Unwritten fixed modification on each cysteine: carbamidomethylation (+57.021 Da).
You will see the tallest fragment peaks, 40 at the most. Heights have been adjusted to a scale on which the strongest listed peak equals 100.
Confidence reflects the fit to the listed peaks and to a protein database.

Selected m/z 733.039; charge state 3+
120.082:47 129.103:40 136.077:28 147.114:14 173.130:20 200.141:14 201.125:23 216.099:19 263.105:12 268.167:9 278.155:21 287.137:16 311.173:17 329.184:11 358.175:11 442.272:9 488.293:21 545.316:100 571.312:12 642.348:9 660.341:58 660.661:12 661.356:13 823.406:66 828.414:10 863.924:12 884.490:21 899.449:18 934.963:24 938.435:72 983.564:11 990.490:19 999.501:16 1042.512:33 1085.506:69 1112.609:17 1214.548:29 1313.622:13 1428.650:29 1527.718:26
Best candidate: ISQAAAKVDVEFDYDGPLMK
Confidence in the match: almost certain
Theoretical neutral mass: 2196.0773 Da
Backbone bonds with an ion: 18 of 19
Protein: 4-aminobutyrate aminotransferase, mitochondrial (ABAT, P80404)
Location: 28-47
Species: Homo sapiens
Order taken from the database: P17-L18
Peak annotations:
m/z 545.316: y5
m/z 938.435: y8
m/z 1085.506: y9
m/z 823.406: y7
m/z 660.341: y6
m/z 120.082: imm F
m/z 129.103: y1-H2O
m/z 1042.512: y19 2+
m/z 1428.650: y12
m/z 1214.548: y10
m/z 136.077: imm Y
m/z 1527.718: y13
m/z 934.963: y17 2+
m/z 201.125: b2
m/z 884.490: b9
m/z 488.293: y4
m/z 278.155: y2
m/z 173.130: a2
m/z 216.099: SQ internal
m/z 990.490: y18-NH3 2+
m/z 899.449: y16 2+
m/z 311.173: b3-H2O
m/z 1112.609: b11
m/z 287.137: SQA internal
m/z 200.141: AK internal
m/z 147.114: y1
m/z 1313.622: y11
m/z 863.924: y15 2+
m/z 263.105: FD internal
m/z 983.564: b10
m/z 358.175: SQAA internal
m/z 329.184: b3
m/z 828.414: y14 2+
m/z 268.167: GPL internal
m/z 442.272: KVDV internal

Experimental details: Taxonomy: Homo sapiens. Fragmentation by HCD.